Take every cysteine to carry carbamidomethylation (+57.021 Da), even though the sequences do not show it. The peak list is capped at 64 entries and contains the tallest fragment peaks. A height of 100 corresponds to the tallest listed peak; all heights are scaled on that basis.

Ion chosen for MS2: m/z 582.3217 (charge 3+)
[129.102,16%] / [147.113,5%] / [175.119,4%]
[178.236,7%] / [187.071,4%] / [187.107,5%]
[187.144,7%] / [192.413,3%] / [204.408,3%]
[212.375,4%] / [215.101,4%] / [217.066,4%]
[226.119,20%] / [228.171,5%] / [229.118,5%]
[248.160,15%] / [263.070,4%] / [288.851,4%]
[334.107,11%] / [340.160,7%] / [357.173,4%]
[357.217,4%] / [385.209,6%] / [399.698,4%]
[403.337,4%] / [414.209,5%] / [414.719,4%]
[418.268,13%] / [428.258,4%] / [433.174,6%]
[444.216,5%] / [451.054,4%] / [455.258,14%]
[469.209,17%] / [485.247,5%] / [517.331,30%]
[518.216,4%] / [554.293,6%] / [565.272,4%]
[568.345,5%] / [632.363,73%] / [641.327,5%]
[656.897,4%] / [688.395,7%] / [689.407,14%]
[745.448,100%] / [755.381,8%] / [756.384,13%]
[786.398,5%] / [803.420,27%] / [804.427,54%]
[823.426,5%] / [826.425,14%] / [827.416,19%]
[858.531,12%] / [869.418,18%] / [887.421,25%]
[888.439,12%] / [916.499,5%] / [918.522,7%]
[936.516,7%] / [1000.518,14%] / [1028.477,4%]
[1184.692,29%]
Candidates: {"AN(deam)M(ox)VKPGATIIDVGITK": "very high, 98%"}
Monoisotopic mass: 1743.9441 Da | Precursor mass error: -0.5 ppm | Explained intensity: 58% | Bonds covered: 11 of 16 | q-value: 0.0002 | Source protein: methenyltetrahydrofolate cyclohydrolase (LOC113503426, A0A7E5WKH7) | Location: 261-277 | Measured neutral mass: 1743.943 Da | Stretches of unproven order: A1-N2, P6-T9, G14-I15
Peaks accounted for:
[129.102,16%] y(1)-H2O / [147.113,5%] y(1) / [175.119,4%] unassigned
[178.236,7%] unassigned / [187.071,4%] b(2) / [187.107,5%] internal-DV-CO
[187.144,7%] unassigned / [192.413,3%] unassigned / [204.408,3%] unassigned
[212.375,4%] unassigned / [215.101,4%] internal-DV / [217.066,4%] unassigned
[226.119,20%] internal-PGA / [228.171,5%] internal-VK / [229.118,5%] internal-ID
[248.160,15%] y(2) / [263.070,4%] internal-N(deam)M(ox) / [288.851,4%] unassigned
[334.107,11%] b(3) / [340.160,7%] unassigned / [357.173,4%] unassigned
[357.217,4%] unassigned / [385.209,6%] internal-IDVG / [399.698,4%] unassigned
[403.337,4%] unassigned / [414.209,5%] unassigned / [414.719,4%] unassigned
[418.268,13%] y(4) / [428.258,4%] unassigned / [433.174,6%] b(4)
[444.216,5%] b(9)^2 / [451.054,4%] unassigned / [455.258,14%] unassigned
[469.209,17%] unassigned / [485.247,5%] unassigned / [517.331,30%] y(5)
[518.216,4%] unassigned / [554.293,6%] unassigned / [565.272,4%] unassigned
[568.345,5%] unassigned / [632.363,73%] y(6) / [641.327,5%] unassigned
[656.897,4%] y(13)^2 / [688.395,7%] unassigned / [689.407,14%] unassigned
[745.448,100%] y(7) / [755.381,8%] unassigned / [756.384,13%] unassigned
[786.398,5%] unassigned / [803.420,27%] unassigned / [804.427,54%] unassigned
[823.426,5%] b(9)-CH4SO / [826.425,14%] unassigned / [827.416,19%] unassigned
[858.531,12%] y(8) / [869.418,18%] b(9)-H2O / [887.421,25%] b(9)
[888.439,12%] unassigned / [916.499,5%] unassigned / [918.522,7%] unassigned
[936.516,7%] b(10)-CH4SO / [1000.518,14%] b(10) / [1028.477,4%] unassigned
[1184.692,29%] y(12)

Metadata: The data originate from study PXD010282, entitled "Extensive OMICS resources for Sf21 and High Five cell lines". Species in the dataset: Spodoptera frugiperda and Trichoplusia ni. The sample: strain: High Five; material: cells; extract: tryptic peptides, high pH reversed-phase prefractionated; method: MaxQuant Andromeda peak list, HCD FTMS. Cleavage enzyme: trypsin. Note that fragments of known charge are reported as if singly charged.